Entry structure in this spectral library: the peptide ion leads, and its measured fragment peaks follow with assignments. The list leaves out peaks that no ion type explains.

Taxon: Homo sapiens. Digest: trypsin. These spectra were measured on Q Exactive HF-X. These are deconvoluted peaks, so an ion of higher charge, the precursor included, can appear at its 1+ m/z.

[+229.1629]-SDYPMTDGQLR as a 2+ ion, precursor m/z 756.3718
(101.071, 10) "Imm-Q";
(112.087, 5) "Imm-R-NH3";
(136.076, 10) "Imm-Y";
(158.093, 13) "y1-NH3";
(175.119, 54) "y1";
(186.088, 10) "GQ internal";
(217.083, 6) "TD internal";
(230.171, 84) "cleaved tag";
(271.177, 13) "y2-NH3";
(288.204, 5) "y2";
(289.208, 8) "a1";
(317.203, 13) "b1";
(432.230, 94) "b2";
(445.176, 7) "PMTD internal";
(456.257, 4) "y4-NH3";
(473.284, 100) "y4";
(567.299, 11) "a3";
(595.294, 36) "b3";
(692.347, 13) "b4";
(823.388, 13) "b5";
(917.454, 21) "y8";
(1039.463, 16) "b7";
(1080.517, 34) "y9";
(1096.485, 5) "b8";
(1195.545, 8) "y10";
(1224.542, 5) "b9";
(1511.740, 67) "p"
Confidence: 99%

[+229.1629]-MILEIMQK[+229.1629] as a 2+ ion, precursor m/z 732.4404
(101.071, 7) "Imm-Q";
(102.055, 9) "Imm-E";
(230.171, 100) "cleaved tag";
(333.217, 12) "a1";
(361.212, 29) "b1";
(376.277, 26) "y1";
(446.305, 7) "a2";
(474.297, 17) "b2";
(504.337, 9) "y2";
(587.382, 10) "b3";
(635.378, 9) "y3";
(716.426, 23) "b4";
(748.464, 6) "y4";
(829.517, 10) "b5";
(877.508, 5) "y5"
Confidence: 99%

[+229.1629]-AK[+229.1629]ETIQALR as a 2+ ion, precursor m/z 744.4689
(158.093, 2) "y1-NH3";
(175.119, 13) "y1";
(230.171, 23) "cleaved tag";
(271.177, 1) "y2-NH3";
(273.213, 2) "a1";
(288.204, 1) "y2";
(301.208, 2) "b1";
(658.466, 2) "b2";
(701.433, 4) "y6";
(735.469, 1) "p-H2O^2+";
(787.510, 3) "b3";
(830.475, 1) "y7";
(888.558, 3) "b4";
(973.648, 2) "a5";
(1001.642, 4) "b5";
(1101.707, 3) "a6";
(1129.702, 16) "b6";
(1187.736, 2) "y8";
(1200.739, 13) "b7";
(1313.825, 3) "b8";
(1487.936, 100) "p"
Confidence: 99%